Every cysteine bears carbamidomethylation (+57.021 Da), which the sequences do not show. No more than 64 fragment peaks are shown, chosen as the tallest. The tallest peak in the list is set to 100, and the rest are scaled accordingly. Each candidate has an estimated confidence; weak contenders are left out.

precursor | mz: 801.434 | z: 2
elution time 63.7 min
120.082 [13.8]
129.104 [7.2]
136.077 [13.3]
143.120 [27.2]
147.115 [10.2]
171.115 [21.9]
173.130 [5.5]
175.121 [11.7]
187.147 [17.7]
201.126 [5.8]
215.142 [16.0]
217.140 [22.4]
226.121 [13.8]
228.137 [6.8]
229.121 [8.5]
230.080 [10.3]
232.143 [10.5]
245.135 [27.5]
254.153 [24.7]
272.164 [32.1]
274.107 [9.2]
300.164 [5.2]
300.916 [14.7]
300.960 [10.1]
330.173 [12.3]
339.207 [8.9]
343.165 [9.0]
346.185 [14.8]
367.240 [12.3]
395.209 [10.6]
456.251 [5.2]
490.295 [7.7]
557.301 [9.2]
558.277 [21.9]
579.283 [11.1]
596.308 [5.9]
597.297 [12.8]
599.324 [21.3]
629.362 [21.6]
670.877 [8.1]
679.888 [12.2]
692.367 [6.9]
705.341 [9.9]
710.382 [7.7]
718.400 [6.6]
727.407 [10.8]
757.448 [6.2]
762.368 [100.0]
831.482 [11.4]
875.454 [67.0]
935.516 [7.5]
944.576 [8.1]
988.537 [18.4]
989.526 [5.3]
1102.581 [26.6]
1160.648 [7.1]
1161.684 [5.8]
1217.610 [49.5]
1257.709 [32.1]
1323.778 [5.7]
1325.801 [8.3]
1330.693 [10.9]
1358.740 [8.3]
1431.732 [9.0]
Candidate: GITIDNLIGFYYGR
P(correct): 99%
Modified residues: none | Share of listed intensity explained: 63% | Backbone bonds with an ion: 12 of 13 | Measured neutral mass: 1600.853 Da
Peak labels: immonium F at 120.082 | immonium Y at 136.077 | a2 at 143.120 | b2 at 171.115 | y1 at 175.121 | internal IT-CO at 187.147 | internal ID-CO at 201.126 | internal IT at 215.142 | internal NL at 228.137 | internal ID at 229.121 | internal DN at 230.080 | y2 at 232.143 | b3-H2O at 254.153 | b3 at 272.164 | internal TID at 330.173 | internal IDN at 343.165 | b4-H2O at 367.240 | y3 at 395.209 | internal IDNL at 456.251 | y4 at 558.277 | b6-H2O at 596.308 | b6-NH3 at 597.297 | y5 at 705.341 | b7-NH3 at 710.382 | b7 at 727.407 | y6 at 762.368 | y7 at 875.454 | y8 at 988.537 | y9 at 1102.581 | y10 at 1217.610 | y11 at 1330.693 | y12 at 1431.732

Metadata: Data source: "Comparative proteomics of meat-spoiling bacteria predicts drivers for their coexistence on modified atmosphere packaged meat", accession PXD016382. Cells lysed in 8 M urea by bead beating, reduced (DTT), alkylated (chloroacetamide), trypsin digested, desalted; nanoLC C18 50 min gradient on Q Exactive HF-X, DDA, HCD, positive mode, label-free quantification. Sample conditions: material: bacterial cells; medium: meat simulation medium; time: exponential growth phase. The peptides result from digestion with trypsin. Fragmentation by HCD; spectra measured on Q Exactive HF-X.